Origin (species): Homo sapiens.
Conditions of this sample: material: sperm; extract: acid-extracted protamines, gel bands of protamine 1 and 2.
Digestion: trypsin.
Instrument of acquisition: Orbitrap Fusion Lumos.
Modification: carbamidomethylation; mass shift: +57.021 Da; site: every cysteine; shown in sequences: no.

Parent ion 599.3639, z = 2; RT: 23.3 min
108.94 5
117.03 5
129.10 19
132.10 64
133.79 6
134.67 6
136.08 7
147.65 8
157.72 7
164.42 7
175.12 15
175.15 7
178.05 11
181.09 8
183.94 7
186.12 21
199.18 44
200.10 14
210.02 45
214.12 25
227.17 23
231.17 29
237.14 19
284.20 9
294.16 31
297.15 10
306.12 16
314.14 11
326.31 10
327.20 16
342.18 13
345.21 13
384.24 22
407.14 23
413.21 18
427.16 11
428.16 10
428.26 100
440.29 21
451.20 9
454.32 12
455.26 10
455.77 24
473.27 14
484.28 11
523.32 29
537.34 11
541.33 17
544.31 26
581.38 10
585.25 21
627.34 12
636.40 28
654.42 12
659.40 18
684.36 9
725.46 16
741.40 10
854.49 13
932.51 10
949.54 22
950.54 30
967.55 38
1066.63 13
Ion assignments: 132.10 (y(1)), 231.17 (y(2)), 345.21 (y(4)), 473.27 (y(5)), 544.31 (y(6)), 227.17 (b(2)), 284.20 (b(3)), 440.29 (b(5)), 541.33 (b(6)), 654.42 (b(7)), 725.46 (b(8)), 967.55 (b(11)), 1066.63 (b(12)), 327.20 (y(4)-H2O), 523.32 (b(6)-H2O), 636.40 (b(7)-H2O), 949.54 (b(11)-H2O), 199.18 (a(2)), 214.12 (GGV internal), 314.14 (AQGG internal), 342.18 (QGGV internal)
Best candidate: LLGGVTIAQGGVL
Est. probability: 0.99
Mods: none; Monoisotopic mass: 1196.7129 Da; Intensity explained: 42%; Termini: one end was not made by the enzyme; Stretches of unproven order: G4-V5